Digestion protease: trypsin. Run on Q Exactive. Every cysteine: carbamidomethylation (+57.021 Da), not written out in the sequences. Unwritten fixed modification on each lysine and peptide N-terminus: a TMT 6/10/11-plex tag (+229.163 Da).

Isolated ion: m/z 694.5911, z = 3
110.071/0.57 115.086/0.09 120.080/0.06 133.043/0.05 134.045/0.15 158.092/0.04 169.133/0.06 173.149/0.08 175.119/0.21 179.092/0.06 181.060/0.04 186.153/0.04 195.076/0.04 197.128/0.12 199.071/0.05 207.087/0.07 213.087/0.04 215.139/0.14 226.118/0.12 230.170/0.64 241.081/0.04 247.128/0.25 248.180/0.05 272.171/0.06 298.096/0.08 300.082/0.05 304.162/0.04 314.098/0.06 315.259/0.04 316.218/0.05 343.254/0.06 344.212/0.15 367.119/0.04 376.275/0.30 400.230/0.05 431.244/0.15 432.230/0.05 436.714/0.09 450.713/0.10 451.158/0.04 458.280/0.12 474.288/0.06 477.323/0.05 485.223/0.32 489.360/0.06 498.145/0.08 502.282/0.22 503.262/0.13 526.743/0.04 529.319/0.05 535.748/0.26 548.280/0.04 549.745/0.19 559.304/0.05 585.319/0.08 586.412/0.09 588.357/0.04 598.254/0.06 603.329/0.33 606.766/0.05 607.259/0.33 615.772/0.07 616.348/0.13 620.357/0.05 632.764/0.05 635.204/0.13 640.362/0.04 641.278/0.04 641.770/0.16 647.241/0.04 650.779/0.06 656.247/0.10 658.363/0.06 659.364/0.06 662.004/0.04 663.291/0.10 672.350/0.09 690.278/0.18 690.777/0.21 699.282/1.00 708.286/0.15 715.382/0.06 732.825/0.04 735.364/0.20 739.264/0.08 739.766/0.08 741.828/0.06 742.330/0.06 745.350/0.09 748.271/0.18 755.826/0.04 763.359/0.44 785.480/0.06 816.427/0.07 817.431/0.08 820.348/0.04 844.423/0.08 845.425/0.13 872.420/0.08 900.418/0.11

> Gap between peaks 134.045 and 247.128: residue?
Subtraction gives 113.083, which matches the residue mass of leucine or isoleucine (L/I) (113.084).

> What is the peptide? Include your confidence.
NSATCHS[+79.9663]EDS[+79.9663]DLEID
Confidence: near certain

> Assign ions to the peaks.
230.170 -> tag ion, 110.071 -> immonium H, 763.359 -> b5+, 607.259 -> b9-H3PO4++, 603.329 -> b4+, 485.223 -> b7-H3PO4++, 247.128 -> y2+, 502.282 -> b3+, 735.364 -> a5+, 549.745 -> b8-H3PO4++, 748.271 -> b11-H3PO4++, 431.244 -> b2+, 344.212 -> b1+, 134.045 -> y1+, 900.418 -> b6+, 656.247 -> b9++, 450.713 -> b6++, 745.350 -> b5-H2O+, 585.319 -> b4-H2O+, 872.420 -> a6+, 474.288 -> a3+, 316.218 -> a1+, 133.043 -> immonium C(cam), 647.241 -> b9-H2O++

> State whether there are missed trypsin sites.
It has none.

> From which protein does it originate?
Phosducin-like protein (PDCL, Q13371), residues 287 to 301.

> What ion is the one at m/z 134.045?
At m/z 134.045 the ion is y1+, which denotes the last residue (D), charge 1+.